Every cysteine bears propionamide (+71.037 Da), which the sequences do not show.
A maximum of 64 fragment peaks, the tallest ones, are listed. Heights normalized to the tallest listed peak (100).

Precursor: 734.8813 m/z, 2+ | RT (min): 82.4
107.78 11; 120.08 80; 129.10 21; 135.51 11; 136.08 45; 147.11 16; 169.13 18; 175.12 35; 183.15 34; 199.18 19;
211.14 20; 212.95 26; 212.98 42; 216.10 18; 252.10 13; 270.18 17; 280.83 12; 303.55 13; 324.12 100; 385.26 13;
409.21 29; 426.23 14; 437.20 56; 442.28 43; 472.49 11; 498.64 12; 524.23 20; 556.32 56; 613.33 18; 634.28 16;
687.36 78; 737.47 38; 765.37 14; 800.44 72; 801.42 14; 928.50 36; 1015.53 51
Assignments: 324.12 is b3-NH3, 687.36 is y6, 800.44 is y7, 556.32 is y5, 437.20 is b4-NH3, 1015.53 is y9, 442.28 is y4, 928.50 is y8, 175.12 is y1, 183.15 is internal PL-CO, 524.23 is b5-NH3, 211.14 is internal PL, 216.10 is a2, 613.33 is y11^2+, 765.37 is b7-NH3, 426.23 is internal PLSQ, 385.26 is y3
First choice: QDPLSQLMNGPIR
Confidence: high, 99%
Modifications: none | Molecular formula: C62H105N19O20S | Intensity explained: 59% | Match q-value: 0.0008 | Taxon: Bos taurus | Specificity: one end was not made by the enzyme

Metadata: Sampled organism(s): Bos taurus. Proteolysis was carried out with trypsin. Recorded on Q Exactive HF.